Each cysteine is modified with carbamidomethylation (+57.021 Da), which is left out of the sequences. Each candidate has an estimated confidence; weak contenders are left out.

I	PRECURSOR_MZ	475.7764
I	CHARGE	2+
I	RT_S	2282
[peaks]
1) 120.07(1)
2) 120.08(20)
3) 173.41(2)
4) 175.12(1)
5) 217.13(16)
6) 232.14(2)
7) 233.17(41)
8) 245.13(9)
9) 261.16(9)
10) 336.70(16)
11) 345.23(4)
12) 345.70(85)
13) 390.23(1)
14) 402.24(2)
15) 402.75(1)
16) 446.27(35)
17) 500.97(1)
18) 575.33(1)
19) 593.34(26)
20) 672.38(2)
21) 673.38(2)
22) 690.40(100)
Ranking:
1) FLPFTIGR - 99%
Formula: C47H71N11O10; Theoretical neutral mass: 949.5385 Da; Mass error: -0.3 ppm; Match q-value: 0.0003; Protein's organism: Ferrimicrobium acidiphilum
Peak labels: y6 690.40; y6++ 345.70; a2 233.17; y4 446.27; y5 593.34; imm(F) 120.08; y6-H2O++ 336.70; internal PF-CO 217.13; b2 261.16; internal PF 245.13; y3 345.23; y2 232.14; y7++ 402.24; y6-H2O 672.38; y5-H2O 575.33; y1 175.12

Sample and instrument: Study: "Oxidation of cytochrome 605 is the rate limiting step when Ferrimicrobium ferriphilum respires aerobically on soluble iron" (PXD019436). The specimen is from Ferrimicrobium acidiphilum DSM 19497. The sample: strain: DSM 19497; material: cells. The enzyme used for digestion was trypsin. The fragmentation method was HCD, and the measurements were made on Orbitrap Fusion.